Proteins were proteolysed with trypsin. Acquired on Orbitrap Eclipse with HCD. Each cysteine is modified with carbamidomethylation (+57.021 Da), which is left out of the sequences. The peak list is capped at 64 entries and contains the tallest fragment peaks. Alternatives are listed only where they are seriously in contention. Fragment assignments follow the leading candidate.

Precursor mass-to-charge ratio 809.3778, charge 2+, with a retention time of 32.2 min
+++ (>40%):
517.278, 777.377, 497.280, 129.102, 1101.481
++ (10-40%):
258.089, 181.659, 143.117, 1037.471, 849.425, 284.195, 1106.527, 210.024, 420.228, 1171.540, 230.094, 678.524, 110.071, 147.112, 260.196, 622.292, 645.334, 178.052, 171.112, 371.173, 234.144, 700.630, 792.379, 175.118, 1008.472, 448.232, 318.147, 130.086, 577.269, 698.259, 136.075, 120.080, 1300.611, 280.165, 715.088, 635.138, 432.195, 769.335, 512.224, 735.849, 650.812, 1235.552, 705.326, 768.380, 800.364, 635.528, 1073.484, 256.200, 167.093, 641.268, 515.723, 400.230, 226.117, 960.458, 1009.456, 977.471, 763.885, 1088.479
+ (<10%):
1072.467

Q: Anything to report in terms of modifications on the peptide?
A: Yes. Modification list: oxidation on M1.

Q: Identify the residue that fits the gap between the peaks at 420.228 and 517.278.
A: The separation is 97.050, consistent with proline (P) at residue mass 97.053.

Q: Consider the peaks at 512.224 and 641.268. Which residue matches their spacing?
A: Gap: 129.044 | Match: glutamate (E) | Residue mass: 129.043

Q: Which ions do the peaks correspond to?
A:
147.112: y1
260.196: y2
420.228: y3
517.278: y4
645.334: y6
849.425: y8
977.471: y9
1106.527: y10
622.292: y11^2
1300.611: y12
650.812: y12^2
735.849: y14^2
318.147: b3
512.224: b5
641.268: b6
769.335: b7
515.723: b10^2
1101.481: b11
129.102: y1-18
130.086: y1-17
960.458: y9-17
448.232: b5-64
577.269: b6-64
705.326: b7-64
1037.471: b11-64
1073.484: a11
777.377: prec-64^2
800.364: prec-18^2
226.117: int. GAP
371.173: int. PCL
110.071: imm H
120.080: imm F

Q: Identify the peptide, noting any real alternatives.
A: M(+15.99)GLGHEQGFGAPCLK
P(correct): 99%